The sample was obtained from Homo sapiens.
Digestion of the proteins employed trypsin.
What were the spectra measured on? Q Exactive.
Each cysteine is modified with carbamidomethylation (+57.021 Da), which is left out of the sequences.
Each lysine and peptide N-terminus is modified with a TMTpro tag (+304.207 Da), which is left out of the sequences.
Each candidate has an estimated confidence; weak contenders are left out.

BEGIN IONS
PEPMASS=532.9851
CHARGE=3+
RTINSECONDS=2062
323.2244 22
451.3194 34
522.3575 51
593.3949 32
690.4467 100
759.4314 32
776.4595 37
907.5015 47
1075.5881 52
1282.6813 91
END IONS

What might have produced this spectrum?
RVSEMPAAK
Assignment confidence: confident

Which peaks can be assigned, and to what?
690.45: y4
1075.59: b7
522.36: y2
907.50: b5
776.46: b4
451.32: y1
759.43: b4-NH3
593.39: y3

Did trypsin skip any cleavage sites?
The peptide has 1, after R1.

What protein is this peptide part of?
General transcription factor IIF subunit 1 (GTF2F1, P35269), residues 413 to 421.

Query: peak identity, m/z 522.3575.
The m/z 522.3575 peak is y2, meaning the last 2 residues (AK), charge 1+.